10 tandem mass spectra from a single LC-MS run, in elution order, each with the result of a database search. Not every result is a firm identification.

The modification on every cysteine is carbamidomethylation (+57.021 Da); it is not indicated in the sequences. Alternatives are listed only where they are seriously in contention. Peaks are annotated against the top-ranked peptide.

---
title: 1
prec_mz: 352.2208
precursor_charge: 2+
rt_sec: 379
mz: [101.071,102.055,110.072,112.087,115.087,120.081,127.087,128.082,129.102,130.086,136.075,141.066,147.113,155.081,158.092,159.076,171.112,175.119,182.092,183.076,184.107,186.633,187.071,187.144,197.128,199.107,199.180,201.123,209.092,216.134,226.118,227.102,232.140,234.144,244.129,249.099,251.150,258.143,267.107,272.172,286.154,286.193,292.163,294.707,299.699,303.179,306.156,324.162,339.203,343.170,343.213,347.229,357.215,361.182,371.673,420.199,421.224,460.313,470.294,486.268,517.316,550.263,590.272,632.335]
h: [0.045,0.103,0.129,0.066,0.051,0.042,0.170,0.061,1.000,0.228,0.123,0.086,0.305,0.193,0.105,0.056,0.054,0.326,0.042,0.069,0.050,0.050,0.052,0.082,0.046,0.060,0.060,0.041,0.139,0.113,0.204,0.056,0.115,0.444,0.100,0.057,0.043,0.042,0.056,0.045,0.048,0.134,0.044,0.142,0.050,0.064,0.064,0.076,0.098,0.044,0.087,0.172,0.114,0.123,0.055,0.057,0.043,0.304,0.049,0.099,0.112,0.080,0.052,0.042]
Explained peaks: y1 = 147.113 | y2 = 234.144 | y3 = 347.229 | b2 = 201.123 | b3 = 258.143 | b4 = 357.215 | b5 = 470.294 | y1-H2O = 129.102 | y1-NH3 = 130.086 | y2-H2O = 216.134 | b4-H2O = 339.203 | parent-H2O++ = 343.213
Plausible peptides:
1. TVGVISK (tentative)

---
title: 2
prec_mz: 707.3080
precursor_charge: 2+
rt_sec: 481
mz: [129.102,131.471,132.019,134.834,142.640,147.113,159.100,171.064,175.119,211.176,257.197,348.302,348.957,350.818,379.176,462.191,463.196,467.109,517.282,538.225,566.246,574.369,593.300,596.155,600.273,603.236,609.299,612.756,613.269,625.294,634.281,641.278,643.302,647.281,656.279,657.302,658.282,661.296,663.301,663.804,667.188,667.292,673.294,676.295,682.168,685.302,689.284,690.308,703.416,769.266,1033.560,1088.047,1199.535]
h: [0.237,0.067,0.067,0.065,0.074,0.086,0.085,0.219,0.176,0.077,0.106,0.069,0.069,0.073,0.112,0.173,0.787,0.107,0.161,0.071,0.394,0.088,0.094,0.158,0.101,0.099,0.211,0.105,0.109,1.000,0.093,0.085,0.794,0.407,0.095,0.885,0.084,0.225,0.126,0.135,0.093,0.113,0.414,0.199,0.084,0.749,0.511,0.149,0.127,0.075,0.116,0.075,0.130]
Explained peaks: no assignments
Plausible peptides: unidentified

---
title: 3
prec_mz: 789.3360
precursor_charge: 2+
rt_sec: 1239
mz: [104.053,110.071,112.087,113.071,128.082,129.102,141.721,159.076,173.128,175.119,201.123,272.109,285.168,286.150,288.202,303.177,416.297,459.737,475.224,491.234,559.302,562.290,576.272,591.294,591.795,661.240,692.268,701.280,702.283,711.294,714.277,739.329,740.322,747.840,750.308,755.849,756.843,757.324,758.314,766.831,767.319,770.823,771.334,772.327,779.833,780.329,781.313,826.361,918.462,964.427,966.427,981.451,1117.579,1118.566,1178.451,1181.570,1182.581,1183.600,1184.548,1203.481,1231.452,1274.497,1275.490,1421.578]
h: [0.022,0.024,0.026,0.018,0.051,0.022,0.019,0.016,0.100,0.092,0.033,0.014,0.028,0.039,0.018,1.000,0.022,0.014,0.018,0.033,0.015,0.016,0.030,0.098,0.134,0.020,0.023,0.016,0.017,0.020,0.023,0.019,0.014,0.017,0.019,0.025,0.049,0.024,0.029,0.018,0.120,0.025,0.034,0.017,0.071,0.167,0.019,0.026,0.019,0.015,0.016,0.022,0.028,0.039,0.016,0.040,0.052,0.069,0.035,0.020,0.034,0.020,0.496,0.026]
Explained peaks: no assignments
Plausible peptides: unassigned

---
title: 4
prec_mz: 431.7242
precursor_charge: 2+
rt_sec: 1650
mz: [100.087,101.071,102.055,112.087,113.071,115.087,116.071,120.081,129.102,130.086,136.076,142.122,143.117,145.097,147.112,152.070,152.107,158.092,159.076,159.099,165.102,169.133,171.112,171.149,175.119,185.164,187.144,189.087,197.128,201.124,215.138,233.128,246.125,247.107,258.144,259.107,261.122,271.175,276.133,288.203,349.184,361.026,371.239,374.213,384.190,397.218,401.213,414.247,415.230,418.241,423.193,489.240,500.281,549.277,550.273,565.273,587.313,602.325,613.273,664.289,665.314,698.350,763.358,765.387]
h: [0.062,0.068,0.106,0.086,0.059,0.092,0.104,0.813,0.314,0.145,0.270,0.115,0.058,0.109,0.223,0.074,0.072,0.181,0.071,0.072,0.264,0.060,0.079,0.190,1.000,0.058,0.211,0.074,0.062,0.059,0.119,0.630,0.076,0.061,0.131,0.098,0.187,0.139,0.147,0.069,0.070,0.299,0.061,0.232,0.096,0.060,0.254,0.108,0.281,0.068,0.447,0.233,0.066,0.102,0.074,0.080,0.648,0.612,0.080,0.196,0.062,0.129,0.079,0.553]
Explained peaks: y1 = 175.119 | y3 = 401.213 | y4 = 500.281 | y5 = 587.313 | b2 = 276.133 | y1-NH3 = 158.092 | y3-NH3 = 384.190 | y6-NH3 = 698.350 | y6-H2O++ = 349.184 | b2-NH3 = 259.107 | Q immonium = 101.071 | E immonium = 102.055 | R-NH3 immonium = 112.087 | F immonium = 120.081
Plausible peptides:
1. FQSVPER (fair)
2. PYLDQAR (speculative)

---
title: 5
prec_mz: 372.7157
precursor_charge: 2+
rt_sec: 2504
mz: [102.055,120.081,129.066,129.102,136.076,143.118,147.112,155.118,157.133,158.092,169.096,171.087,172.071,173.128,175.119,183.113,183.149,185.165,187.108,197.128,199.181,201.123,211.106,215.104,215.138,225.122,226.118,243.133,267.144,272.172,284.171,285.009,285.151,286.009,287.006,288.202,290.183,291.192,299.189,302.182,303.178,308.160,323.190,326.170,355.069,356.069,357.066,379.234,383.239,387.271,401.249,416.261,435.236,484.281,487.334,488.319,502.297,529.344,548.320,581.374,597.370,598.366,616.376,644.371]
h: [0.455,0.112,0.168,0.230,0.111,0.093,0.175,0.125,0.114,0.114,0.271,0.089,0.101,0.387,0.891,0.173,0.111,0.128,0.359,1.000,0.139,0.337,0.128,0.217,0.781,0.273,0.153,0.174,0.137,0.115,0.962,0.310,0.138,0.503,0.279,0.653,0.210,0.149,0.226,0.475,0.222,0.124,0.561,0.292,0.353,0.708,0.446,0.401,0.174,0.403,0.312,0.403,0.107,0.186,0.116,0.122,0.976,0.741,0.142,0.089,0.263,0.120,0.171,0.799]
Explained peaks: no assignments
Plausible peptides: unidentified

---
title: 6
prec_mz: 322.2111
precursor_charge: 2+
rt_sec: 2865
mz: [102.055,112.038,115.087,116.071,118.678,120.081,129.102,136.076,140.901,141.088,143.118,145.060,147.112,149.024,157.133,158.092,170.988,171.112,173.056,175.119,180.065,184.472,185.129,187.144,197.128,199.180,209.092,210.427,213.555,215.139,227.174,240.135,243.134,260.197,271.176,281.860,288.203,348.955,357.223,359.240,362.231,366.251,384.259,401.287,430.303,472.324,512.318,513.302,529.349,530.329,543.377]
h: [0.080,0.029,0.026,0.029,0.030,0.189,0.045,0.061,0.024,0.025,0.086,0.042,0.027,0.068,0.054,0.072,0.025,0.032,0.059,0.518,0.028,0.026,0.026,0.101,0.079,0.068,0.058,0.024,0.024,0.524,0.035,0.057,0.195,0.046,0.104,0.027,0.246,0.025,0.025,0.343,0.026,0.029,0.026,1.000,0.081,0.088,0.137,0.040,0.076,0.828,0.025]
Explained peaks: no assignments
Plausible peptides: unassigned

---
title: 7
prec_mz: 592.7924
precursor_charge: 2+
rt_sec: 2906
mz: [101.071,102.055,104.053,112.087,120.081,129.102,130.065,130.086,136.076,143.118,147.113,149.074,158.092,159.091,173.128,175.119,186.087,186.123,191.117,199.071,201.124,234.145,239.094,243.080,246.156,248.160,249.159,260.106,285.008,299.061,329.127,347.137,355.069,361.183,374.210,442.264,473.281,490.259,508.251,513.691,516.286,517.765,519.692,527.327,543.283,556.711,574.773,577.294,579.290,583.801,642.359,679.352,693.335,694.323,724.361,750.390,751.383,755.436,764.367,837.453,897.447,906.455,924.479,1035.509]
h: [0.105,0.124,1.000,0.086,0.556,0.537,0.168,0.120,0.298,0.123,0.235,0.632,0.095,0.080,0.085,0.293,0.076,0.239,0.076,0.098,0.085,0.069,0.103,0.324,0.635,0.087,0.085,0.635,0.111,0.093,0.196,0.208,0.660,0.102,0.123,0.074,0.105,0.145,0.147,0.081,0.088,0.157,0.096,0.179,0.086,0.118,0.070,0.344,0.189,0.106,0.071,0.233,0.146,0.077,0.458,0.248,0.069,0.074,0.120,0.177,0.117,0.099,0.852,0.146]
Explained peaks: y1 = 147.113 | y2 = 248.160 | y4 = 490.259 | y5 = 577.294 | y6 = 724.361 | y7 = 837.453 | y8 = 924.479 | b2 = 260.106 | b3 = 347.137 | b6 = 694.323 | y1-H2O = 129.102 | y1-NH3 = 130.086 | y9-NH3 = 1035.509 | y9-H2O++ = 517.765 | b2-NH3 = 243.080 | b3-H2O = 329.127 | SL-CO internal = 173.128 | SL internal = 201.124 | Q immonium = 101.071 | M immonium = 104.053 | F immonium = 120.081
Plausible peptides:
1. MQSLFSNQTK at M+1 (good)
PTMs: none; Backbone bonds with an ion: 7 of 9

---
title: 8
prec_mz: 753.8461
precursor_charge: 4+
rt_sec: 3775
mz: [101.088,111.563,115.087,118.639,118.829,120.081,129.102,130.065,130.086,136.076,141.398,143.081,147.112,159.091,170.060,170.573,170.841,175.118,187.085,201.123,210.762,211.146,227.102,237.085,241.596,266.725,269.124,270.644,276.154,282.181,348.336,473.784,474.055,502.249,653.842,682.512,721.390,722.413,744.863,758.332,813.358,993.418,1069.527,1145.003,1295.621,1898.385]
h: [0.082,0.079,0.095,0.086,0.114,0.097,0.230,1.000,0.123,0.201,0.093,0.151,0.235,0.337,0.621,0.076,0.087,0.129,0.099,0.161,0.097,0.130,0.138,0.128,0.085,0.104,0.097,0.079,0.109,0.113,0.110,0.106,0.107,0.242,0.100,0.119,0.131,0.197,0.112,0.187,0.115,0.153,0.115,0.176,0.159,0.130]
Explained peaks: no assignments
Plausible peptides: unassigned

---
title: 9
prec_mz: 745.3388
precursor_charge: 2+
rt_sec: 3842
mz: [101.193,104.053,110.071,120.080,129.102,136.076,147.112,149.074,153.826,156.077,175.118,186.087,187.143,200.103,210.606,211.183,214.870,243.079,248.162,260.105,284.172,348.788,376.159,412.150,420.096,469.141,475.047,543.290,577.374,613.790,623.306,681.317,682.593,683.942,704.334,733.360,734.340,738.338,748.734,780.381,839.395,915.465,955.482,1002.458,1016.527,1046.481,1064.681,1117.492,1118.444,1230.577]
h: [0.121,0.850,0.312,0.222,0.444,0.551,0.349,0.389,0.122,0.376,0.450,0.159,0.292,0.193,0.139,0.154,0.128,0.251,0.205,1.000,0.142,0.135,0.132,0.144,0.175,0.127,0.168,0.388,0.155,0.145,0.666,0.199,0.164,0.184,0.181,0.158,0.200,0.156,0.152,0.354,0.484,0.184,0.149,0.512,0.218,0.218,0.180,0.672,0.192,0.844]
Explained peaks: y1 = 175.118 | y7 = 839.395 | y8 = 1002.458 | y9 = 1117.492 | y10 = 1230.577 | b2 = 260.105 | b2-NH3 = 243.079 | M immonium = 104.053 | F immonium = 120.080 | Y immonium = 136.076
Plausible peptides:
1. MQLDYTNSSQFR (good)
PTMs: none; Backbone bonds with an ion: 5 of 11

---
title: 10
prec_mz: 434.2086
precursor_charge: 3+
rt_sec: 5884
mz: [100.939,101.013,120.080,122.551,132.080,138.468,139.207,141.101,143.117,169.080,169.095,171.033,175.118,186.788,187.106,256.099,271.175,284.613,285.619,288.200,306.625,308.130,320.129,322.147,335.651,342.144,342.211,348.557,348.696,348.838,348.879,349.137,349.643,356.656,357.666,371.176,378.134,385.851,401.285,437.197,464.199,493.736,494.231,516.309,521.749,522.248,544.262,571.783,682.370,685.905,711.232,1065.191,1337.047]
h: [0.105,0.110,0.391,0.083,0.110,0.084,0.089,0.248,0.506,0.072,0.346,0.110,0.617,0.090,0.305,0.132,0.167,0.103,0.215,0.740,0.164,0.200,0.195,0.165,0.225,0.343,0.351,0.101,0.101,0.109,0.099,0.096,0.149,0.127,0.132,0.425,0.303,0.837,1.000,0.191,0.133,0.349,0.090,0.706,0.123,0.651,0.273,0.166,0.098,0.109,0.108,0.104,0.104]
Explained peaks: y1 = 175.118 | y2 = 288.200 | y3 = 401.285 | y4 = 516.309 | y8++ = 493.736 | y2-NH3 = 271.175
Plausible peptides:
1. WQPEEDDLLR (fair)

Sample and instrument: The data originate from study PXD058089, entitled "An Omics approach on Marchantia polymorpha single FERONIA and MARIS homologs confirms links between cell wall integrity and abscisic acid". The origin of the sample is Marchantia polymorpha. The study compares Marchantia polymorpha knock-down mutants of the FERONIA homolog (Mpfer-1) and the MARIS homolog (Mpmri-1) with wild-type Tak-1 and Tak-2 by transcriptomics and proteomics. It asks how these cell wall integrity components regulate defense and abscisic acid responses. Experimental condition: run type: fraction series; material: thallus with rhizoids; pooled conditions: Tak-1, Tak-2, Mpfer-1, Mpmri-1; extract: strong cation exchange fractionation; fraction: SCX fraction 7. Protein digestion was performed with trypsin. MS/MS on Q Exactive Plus, fragmentation by HCD.